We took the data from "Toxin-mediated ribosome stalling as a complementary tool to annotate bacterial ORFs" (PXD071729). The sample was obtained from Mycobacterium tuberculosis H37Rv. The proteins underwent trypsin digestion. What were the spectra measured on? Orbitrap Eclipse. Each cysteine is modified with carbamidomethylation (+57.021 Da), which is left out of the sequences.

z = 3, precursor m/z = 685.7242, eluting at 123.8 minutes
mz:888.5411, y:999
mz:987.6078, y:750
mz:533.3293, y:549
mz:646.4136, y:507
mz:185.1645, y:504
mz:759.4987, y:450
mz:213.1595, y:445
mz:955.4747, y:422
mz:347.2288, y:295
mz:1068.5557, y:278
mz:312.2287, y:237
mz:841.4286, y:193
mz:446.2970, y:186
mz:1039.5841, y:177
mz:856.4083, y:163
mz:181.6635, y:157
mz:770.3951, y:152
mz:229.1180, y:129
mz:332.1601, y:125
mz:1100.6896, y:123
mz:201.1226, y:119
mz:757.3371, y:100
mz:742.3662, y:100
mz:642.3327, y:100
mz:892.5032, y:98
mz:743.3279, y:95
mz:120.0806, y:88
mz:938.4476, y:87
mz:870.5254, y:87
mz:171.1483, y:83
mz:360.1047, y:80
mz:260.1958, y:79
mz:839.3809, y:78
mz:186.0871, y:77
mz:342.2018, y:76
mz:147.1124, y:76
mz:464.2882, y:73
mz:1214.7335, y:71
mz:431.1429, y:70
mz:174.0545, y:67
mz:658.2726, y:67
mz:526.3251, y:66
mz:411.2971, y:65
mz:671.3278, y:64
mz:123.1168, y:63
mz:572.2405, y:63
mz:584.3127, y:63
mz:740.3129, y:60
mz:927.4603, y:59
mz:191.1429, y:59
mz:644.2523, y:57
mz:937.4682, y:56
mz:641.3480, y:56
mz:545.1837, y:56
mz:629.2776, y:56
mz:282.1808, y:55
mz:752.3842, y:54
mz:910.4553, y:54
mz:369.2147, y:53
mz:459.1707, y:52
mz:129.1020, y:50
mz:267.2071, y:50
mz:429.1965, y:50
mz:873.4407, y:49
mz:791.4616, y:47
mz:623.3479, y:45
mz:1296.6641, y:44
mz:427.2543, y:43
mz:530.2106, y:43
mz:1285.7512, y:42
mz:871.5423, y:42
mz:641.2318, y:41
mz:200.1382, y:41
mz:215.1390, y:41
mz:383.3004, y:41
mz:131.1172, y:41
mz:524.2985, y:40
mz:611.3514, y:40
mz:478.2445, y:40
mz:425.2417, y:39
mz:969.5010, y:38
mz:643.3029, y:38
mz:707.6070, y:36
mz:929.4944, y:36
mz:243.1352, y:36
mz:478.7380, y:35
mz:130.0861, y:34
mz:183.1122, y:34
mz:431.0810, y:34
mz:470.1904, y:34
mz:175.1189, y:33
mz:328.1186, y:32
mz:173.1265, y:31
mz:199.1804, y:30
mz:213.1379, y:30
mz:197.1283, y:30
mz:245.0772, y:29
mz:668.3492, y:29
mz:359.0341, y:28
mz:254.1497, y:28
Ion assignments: 147.1124 is y1; 260.1958 is y2; 347.2288 is y3; 446.2970 is y4; 533.3293 is y5; 646.4136 is y6; 759.4987 is y7; 888.5411 is y8; 987.6078 is y9; 1100.6896 is y10; 1214.7335 is y11; 213.1595 is b2; 312.2287 is b3; 411.2971 is b4; 526.3251 is b5; 641.3480 is b6; 770.3951 is b7; 841.4286 is b8; 955.4747 is b9; 1068.5557 is b10; 1296.6641 is b12; 129.1020 is y1-H2O; 130.0861 is y1-NH3; 215.1390 is y4-NH3++; 870.5254 is y8-H2O; 752.3842 is b7-H2O; 937.4682 is b9-H2O; 938.4476 is b9-NH3; 185.1645 is a2; 383.3004 is a4; 173.1265 is int(LS-CO); 183.1122 is int(LS-H2O); 186.0871 is int(AN); 201.1226 is int(LS); 229.1180 is int(VE); 243.1352 is int(EL); 245.0772 is int(DE); 342.2018 is int(IVE); 360.1047 is int(DDE); 427.2543 is int(LVVD); 429.1965 is int(VVDD); 431.1429 is int(DDEA); 459.1707 is int(VDDE)
Proposed peptide: VLVVDDEANIVELLSVSLK
How sure: high, 99%
Alternatives: none in contention
Elemental formula: C92H159N21O31
Calculated mass: 2054.1511 Da
Precursor error: -0.2 ppm
Cleavages seen: 17 of 18
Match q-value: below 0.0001
Species: Mycobacterium tuberculosis
Precursor neutral mass: 2054.151 Da
Residues whose order the peaks leave open: V1-L2